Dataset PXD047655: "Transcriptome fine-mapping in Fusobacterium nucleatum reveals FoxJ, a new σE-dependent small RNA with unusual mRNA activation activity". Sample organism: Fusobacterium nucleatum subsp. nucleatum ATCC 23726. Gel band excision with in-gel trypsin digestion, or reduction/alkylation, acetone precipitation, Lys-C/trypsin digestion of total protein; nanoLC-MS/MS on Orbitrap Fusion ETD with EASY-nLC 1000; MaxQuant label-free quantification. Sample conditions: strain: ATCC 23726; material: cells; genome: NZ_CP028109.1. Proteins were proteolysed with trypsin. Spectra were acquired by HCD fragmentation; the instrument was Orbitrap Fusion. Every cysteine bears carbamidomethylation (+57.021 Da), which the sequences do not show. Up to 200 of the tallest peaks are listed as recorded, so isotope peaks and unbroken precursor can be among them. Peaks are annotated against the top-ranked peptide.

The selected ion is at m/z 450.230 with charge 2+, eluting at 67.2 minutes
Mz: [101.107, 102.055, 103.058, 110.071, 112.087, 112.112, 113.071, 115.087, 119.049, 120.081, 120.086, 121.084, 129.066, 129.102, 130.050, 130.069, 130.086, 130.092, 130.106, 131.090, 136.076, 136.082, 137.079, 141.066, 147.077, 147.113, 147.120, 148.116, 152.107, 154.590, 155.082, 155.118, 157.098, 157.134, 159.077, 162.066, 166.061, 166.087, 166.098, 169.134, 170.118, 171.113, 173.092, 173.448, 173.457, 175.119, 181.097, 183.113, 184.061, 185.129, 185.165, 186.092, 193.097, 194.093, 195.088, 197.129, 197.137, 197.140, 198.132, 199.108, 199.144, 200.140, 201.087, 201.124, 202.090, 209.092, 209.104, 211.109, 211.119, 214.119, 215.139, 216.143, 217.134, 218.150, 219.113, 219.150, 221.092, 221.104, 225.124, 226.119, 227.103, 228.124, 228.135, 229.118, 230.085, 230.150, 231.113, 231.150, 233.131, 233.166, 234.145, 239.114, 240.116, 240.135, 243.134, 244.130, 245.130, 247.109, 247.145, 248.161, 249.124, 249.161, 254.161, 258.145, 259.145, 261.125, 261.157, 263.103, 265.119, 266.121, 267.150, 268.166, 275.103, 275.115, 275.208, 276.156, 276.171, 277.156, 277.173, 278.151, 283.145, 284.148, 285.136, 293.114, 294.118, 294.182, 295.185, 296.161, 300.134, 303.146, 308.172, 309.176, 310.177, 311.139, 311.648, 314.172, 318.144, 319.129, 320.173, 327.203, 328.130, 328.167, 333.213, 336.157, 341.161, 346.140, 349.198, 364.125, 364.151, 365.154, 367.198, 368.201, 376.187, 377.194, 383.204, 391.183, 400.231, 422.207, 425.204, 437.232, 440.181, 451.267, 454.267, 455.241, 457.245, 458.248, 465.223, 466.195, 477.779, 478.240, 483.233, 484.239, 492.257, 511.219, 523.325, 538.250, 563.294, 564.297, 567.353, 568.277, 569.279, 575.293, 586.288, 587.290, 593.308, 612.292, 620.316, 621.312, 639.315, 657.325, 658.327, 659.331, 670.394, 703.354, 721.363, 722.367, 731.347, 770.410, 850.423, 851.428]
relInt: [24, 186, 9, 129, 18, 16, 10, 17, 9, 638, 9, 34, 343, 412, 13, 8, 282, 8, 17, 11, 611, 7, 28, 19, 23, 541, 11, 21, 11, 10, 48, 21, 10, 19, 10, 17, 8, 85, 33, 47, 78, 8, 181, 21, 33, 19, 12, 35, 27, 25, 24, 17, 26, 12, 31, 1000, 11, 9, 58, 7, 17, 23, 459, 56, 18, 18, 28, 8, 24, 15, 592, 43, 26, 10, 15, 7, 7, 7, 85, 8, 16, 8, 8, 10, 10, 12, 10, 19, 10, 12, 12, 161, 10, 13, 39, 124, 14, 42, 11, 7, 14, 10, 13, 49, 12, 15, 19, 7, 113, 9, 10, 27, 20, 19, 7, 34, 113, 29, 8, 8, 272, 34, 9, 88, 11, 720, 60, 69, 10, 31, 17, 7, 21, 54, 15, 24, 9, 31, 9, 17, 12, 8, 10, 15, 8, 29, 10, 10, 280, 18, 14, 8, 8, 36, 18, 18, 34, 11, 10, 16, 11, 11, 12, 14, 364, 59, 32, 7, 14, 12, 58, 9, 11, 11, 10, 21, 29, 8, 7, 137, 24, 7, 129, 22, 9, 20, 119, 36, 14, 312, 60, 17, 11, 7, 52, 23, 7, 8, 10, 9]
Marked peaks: 147.113: y1; 294.182: y2; 457.245: y3; 586.288: y4; 657.325: y5; 770.410: y6; 243.134: b2; 314.172: b3; 129.102: y1-H2O; 130.086: y1-NH3; 276.171: y2-H2O; 277.156: y2-NH3; 568.277: y4-H2O; 285.136: y4-NH3²⁺; 639.315: y5-H2O; 377.194: y6-NH3²⁺; 225.124: b2-H2O; 296.161: b3-H2O; 425.204: b4-H2O; 102.055: a1; 215.139: a2; 157.134: IA-CO internal; 173.092: AE-CO internal; 185.129: IA internal; 201.087: AE internal; 265.119: EY-CO internal; 275.103: EY-H2O internal; 283.145: YF-CO internal; 293.114: EY internal; 311.139: YF internal; 346.140: AEY-H2O internal; 364.151: AEY internal; 440.181: EYF internal; 511.219: AEYF internal; 101.107: Imm-K; 120.081: Imm-F; 136.076: Imm-Y; 103.058: a1 M+1; 121.084: Imm-F M+1; 131.090: y1-NH3 M+1; 137.079: Imm-Y M+1; 148.116: y1 M+1; 202.090: AE internal M+1; 216.143: a2 M+1; 266.121: EY-CO internal M+1; 277.173: y2-H2O M+1; 284.148: YF-CO internal M+1; 294.118: EY internal M+1; 295.185: y2 M+1; 365.154: AEY internal M+1; 458.248: y3 M+1; 569.279: y4-H2O M+1; 587.290: y4 M+1; 658.327: y5 M+1; 659.331: y5 M+2
Suggested sequence: EIAEYFK
Reliability: very strong
Modifications: none; Calculated monoisotopic mass: 898.4436 Da; Share of listed intensity explained: 63%; Organism: Fusobacterium nucleatum; Precursor neutral mass: 898.445 Da